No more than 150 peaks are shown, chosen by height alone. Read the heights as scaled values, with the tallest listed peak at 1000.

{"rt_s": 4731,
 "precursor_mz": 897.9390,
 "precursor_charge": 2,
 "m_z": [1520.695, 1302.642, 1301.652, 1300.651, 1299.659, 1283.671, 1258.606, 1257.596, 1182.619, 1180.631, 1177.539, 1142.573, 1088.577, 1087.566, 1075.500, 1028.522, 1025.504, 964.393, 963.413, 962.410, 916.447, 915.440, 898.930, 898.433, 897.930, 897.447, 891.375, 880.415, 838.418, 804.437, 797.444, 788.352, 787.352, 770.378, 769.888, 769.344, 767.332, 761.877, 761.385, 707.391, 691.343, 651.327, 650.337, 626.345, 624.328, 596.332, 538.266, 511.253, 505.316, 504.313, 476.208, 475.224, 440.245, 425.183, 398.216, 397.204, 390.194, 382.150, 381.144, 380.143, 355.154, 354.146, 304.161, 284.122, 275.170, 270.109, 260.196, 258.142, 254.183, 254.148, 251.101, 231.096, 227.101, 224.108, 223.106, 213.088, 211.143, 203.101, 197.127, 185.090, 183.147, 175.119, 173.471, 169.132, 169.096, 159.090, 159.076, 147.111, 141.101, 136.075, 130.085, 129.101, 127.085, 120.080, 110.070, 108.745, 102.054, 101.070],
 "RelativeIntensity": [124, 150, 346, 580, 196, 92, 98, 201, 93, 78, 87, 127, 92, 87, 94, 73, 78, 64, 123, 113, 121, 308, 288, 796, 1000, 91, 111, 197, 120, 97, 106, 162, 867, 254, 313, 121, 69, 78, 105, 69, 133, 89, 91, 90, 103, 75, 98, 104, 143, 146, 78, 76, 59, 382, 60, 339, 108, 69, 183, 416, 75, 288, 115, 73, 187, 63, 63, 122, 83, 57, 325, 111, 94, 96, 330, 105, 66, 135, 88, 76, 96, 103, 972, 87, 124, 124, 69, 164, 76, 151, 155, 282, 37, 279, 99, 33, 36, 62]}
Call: C[+39.9949]IPALDNIKPANDDQK
Posterior probability: 75%
Next best: other (confidence 25%)
What each peak is:
- p++, 897.930
- y_7, 787.352
- p++ M+1, 898.433
- b_4, 425.183
- internal-PALD, 397.204
- y_14++, 769.888
- y_8, 915.440
- b_3, 354.146
- p++ M+2, 898.930
- y_1-H2O, 129.101
- y_11, 1257.596
- b_8, 880.415
- y_2, 275.170
- y_1, 147.111
- y_7 M+1, 788.352
- y_1-NH3, 130.085
- y_10, 1142.573
- b_14, 1520.695
- y_2-NH3, 258.142
- y_7-H2O, 769.344
- y_8 M+1, 916.447
- y_3, 390.194
- internal-PALDNI, 624.328
- y_11 M+1, 1258.606
- b_5, 538.266
- y_9, 1028.522
- b_7, 767.332
- immonium Q, 101.070

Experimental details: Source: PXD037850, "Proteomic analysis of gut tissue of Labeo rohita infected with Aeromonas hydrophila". The sample was prepared from Labeo rohita. Sample conditions: material: intestine tissue; treatment: vehicle (PBS injection); time: 48 hours post infection. The proteins had been digested by trypsin. Instrument: Orbitrap Fusion (fragmentation by HCD).